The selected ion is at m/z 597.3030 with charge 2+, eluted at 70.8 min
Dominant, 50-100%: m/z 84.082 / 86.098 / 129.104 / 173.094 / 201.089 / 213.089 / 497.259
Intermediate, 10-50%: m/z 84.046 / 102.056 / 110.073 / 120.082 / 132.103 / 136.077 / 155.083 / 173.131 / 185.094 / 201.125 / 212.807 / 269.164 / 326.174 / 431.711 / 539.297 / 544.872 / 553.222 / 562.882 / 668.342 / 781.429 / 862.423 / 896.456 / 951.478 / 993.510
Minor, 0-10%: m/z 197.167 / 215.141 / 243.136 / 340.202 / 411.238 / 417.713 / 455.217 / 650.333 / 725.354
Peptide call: AEPDLEQAAHL [99%]
Modifications: none; Formula: C51H80N14O19; Explained intensity: 61%; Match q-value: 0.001; From protein: Translational activator of cytochrome c oxidase 1 (TACO1, Q9BSH4); Position in protein: 269-279; Taxon: Homo sapiens; Precursor neutral mass: 1192.591 Da; Stretches of unproven order: A1-E2
Marked peaks:
  86.098 immonium L/I
  173.094 a2+
  497.259 y9++
  201.089 b2+
  213.089 internal-PD
  110.073 immonium H
  132.103 y1+
  102.056 immonium E
  269.164 y2+
  896.456 y8+
  993.510 y9+
  781.429 y7+
  84.046 immonium E-H2O
  185.094 internal-PD-CO
  668.342 y6+
  326.174 internal-PDL
  539.297 y5+
  455.217 internal-EPDL
  243.136 internal-LE
  411.238 y4+
  340.202 y3+
  650.333 y6-H2O+
  215.141 internal-LE-CO

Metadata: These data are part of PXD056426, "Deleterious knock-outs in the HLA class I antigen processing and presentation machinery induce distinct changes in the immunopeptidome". In terms of species, the sample is from Homo sapiens. Experimental condition: strain: HAP1; material: cultured cells; extract: HLA class I immunopeptides (W6/32 immunoprecipitation). The peptides were measured without protease digestion. Acquisition details: instrument Q Exactive HF, fragmentation HCD.